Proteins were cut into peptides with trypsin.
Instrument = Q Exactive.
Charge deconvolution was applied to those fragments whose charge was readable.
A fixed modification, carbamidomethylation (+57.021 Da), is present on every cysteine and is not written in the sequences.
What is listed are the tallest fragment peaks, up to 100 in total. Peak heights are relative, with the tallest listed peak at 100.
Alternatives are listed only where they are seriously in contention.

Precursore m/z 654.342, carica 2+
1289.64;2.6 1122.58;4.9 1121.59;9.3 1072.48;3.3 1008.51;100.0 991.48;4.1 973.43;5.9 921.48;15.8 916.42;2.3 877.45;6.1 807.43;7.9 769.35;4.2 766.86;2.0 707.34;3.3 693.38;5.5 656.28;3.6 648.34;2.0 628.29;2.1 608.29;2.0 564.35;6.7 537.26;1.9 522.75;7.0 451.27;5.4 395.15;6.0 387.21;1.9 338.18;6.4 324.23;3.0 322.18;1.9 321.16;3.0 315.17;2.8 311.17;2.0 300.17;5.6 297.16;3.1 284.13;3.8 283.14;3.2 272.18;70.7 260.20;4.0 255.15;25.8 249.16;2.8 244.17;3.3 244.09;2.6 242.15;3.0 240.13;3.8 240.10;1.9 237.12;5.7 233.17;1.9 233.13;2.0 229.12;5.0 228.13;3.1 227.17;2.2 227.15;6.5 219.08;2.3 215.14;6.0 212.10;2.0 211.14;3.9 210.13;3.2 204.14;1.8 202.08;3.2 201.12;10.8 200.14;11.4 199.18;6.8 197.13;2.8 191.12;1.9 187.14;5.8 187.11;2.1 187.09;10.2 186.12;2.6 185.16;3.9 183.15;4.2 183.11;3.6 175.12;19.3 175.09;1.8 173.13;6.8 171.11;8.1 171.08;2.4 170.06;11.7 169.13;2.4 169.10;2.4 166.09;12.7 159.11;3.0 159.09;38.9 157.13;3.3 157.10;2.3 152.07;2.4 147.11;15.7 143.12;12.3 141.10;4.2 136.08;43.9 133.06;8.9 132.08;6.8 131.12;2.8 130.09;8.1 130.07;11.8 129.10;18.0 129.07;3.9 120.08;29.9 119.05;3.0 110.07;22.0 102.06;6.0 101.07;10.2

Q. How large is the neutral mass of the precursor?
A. 1306.669 Da [(m/z − 1.00728) × 2].

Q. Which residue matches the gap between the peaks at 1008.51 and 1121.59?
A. The step is 113.08; leucine or isoleucine (L/I) has residue mass 113.08 and matches it.

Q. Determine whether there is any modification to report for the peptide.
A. No modification to report.

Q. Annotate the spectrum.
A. immonium E (102.06), immonium Y (136.08), immonium W (159.09), int IS-CO (173.13), y1 (175.12), int IS-H2O (183.11), int LL-CO (199.18), int IS (201.12), int SN (202.08), int LL (227.17), int NE (244.09), a2 (272.18), int ISN-H2O (297.16), b2 (300.17), int ISN (315.17), y2-NH3 (321.16), y2 (338.18), b3 (387.21), y3 (451.27), y4 (564.35), y5 (693.38), y6 (807.43), y7 (921.48), y8-NH3 (991.48), y8 (1008.51), y9 (1121.59)

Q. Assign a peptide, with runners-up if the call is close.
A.
- WISNNELLYR, 99%

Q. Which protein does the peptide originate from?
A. A-type potassium channel modulatory protein DPP6 (dpp6a, A0A8M3AP34), residues 98 to 107.